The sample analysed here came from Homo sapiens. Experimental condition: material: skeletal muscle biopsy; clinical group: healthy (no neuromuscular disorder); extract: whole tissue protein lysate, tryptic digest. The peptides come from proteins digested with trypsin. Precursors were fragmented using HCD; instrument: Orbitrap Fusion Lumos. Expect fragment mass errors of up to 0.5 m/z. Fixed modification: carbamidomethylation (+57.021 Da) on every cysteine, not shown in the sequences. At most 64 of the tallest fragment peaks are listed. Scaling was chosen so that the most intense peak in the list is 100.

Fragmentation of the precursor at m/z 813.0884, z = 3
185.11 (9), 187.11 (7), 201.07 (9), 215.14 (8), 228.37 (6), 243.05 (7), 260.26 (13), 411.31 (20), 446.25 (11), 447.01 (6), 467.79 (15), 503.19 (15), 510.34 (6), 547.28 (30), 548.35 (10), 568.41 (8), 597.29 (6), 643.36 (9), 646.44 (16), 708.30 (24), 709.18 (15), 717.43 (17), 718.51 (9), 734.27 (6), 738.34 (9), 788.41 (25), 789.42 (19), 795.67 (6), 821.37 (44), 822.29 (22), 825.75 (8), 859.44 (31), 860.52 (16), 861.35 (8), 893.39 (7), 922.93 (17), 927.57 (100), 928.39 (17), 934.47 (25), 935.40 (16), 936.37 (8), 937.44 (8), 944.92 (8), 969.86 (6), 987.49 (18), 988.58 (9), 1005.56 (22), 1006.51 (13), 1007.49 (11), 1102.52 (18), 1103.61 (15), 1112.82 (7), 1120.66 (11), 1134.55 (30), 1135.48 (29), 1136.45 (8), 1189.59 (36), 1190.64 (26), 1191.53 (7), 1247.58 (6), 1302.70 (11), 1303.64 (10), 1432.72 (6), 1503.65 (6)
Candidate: LHEEAQLLAELSDQ(deam)AAAVTWLK
Assignment confidence: leaning
Other possibilities: LHEEAQLLAELSDQAAAVTWLK via the M+1 peak [doubtful]
The extra dalton could be deamidation or an isotope peak.
Protein: Obscurin (OBSCN, Q5VST9)
Protein positions: 720-741
Precursor neutral mass: 2436.243 Da
Assigned peaks for the leading candidate:
260.26,y2 +LK
446.25,y3 +W
547.28,y4 +T
646.44,y5 +V
717.43,y6 +A
788.41,y7 +A
859.44,y8 +A
1432.72,y13
1503.65,y14 +A
708.30,b6
821.37,b7 +L
411.31,b7^2
934.47,b8 +L
467.79,b8^2
1005.56,b9 +A
503.19,b9^2
1134.55,b10 +E
1247.58,b11 +L
825.75,b15^2
243.05,y2-17
643.36,y12-18^2
987.49,b9-18 or b19-18^2
548.35,y4 M+1
718.51,y6 M+1
822.29,b7 M+1
860.52,y8 M+1
935.40,b8 M+1
1006.51,b9 M+1